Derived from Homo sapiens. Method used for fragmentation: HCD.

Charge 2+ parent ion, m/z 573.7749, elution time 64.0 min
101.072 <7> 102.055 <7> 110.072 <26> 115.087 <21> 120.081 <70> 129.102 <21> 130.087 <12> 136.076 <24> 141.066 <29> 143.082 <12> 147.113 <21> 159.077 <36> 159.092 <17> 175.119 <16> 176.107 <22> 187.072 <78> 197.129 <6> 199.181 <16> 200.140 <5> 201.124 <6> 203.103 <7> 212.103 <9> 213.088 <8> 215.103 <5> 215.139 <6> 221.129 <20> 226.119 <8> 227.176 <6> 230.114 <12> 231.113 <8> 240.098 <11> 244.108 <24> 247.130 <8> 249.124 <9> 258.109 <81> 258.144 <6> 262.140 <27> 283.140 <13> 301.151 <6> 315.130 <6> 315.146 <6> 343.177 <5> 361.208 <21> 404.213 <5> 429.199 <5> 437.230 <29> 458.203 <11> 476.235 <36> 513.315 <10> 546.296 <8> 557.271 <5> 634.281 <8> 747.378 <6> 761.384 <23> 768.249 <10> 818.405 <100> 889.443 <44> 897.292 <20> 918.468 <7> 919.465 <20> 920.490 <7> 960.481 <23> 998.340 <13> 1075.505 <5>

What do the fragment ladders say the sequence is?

At charge 2+, a precursor m/z of 573.7749 gives a neutral mass of 1145.535 Da.

y series, read from the C-terminus, starting from water plus a proton (19.018):
y1 147.113: +128.095 = K
y2 262.140: +115.027 = D
y3 361.208: +99.068 = V
y4 476.235: +115.027 = D
y6 761.384: +285.149 = a gap that could be E + R, or V + W
y7 818.405: +57.021 = G
y8 889.443: +71.038 = A
y9 960.481: +71.038 = A
y10 1075.505: +115.024 = D
Gap between the last y ion and the whole peptide (MH+): 71.04 = A

b series (read from the N-terminus; start 1.007, a proton):
b 187.072: +186.065 = a gap that could be W, or A + D, or E + G
b 258.109: +71.037 = A

These singly charged ions give only part of the sequence: ADAAG[gap 285.149]DVDK.

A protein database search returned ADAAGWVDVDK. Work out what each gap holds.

285.149 Da is WV, whose residues add up to 285.148.
Total: 1145.535 Da calculated, 1145.535 Da from the precursor.

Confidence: 99%
Peak assignments:
m/z 115.087: internal AA-28
m/z 129.102: y1-18
m/z 130.087: y1-17
m/z 143.082: internal AA
m/z 147.113: y1
m/z 159.077: a2
m/z 159.092: imm(W)
m/z 187.072: b2
m/z 215.103: internal VD
m/z 230.114: a3
m/z 240.098: b3-18
m/z 244.108: internal GW
m/z 258.109: b3
m/z 262.140: y2
m/z 315.130: internal DAAG
m/z 315.146: internal AGW
m/z 343.177: internal GWV
m/z 361.208: y3
m/z 429.199: internal VDVD
m/z 458.203: internal GWVD
m/z 476.235: y4
m/z 761.384: y6
m/z 818.405: y7
m/z 889.443: y8
m/z 960.481: y9
m/z 1075.505: y10